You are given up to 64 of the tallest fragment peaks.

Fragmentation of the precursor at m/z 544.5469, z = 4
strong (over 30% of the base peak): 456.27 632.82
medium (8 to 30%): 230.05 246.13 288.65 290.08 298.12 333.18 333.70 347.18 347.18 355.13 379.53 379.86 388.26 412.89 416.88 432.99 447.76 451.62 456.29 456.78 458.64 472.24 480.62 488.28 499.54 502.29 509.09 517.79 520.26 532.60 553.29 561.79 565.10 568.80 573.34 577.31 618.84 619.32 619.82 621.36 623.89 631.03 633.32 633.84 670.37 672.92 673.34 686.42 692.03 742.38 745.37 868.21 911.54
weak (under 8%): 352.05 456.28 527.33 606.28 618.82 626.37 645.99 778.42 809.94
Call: (ac)-SGGRRKEEPPQPQLANGALK
Estimated probability: 0.90
Theoretical neutral mass: 2174.1556 Da
Precursor error: +1.3 ppm
Explained intensity: 38%
Stretches of unproven order: S1-P9, P12-Q13, G17-K20
Annotation:
mz,ion
347.18,b9^3+
379.53,b10^3+
388.26,y4
447.76,y9-NH3^2+
456.27,y9^2+
502.29,y5
520.26,b9^2+
568.80,b10^2+
573.34,y6
632.82,b11^2+
686.42,y7
745.37,b13^2+
911.54,y9

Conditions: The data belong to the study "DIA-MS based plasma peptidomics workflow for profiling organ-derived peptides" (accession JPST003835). Species of origin: Mus musculus. No protease step here; the peptides were measured undigested. Instrument: timsTOF HT.